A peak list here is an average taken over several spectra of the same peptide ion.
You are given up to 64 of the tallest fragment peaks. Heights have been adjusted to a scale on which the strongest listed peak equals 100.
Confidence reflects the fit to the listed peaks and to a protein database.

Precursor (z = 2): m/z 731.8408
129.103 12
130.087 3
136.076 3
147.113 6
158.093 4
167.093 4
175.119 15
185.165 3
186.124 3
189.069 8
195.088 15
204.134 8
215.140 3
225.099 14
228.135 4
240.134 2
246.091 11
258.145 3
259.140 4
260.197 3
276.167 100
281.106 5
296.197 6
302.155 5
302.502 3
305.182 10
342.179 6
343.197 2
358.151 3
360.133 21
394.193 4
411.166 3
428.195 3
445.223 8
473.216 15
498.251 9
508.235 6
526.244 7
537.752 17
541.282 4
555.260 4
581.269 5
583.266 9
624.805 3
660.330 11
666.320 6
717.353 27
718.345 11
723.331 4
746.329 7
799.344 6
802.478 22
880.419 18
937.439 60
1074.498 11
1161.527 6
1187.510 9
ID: MGLSHGYGPATDTR (99%)
Matched intensity: 69%
Cleavages seen: 10 of 13
Order not shown by the fragments: P9-D12
Interpreted peaks: 136.08 = imm Y, 158.09 = y1-NH3, 167.09 = internal HG-CO, 175.12 = y1, 189.07 = b2, 195.09 = internal HG, 225.10 = internal SH, 240.13 = internal GLS-H2O, 258.15 = internal GLS, 259.14 = y2-NH3, 276.17 = y2, 302.16 = b3, 358.15 = internal HGY, 498.25 = a5, 508.24 = b5-H2O, 526.24 = b5, 537.75 = y10++, 581.27 = y11++, 583.27 = b6, 660.33 = y6, 666.32 = y13++, 717.35 = y7, 718.35 = y7 isotope, 723.33 = prec-NH3++, 746.33 = b7, 880.42 = y8, 937.44 = y9, 1074.50 = y10, 1161.53 = y11, 1187.51 = b12

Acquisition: Biological source: Escherichia coli. Note that fragmentation was by HCD.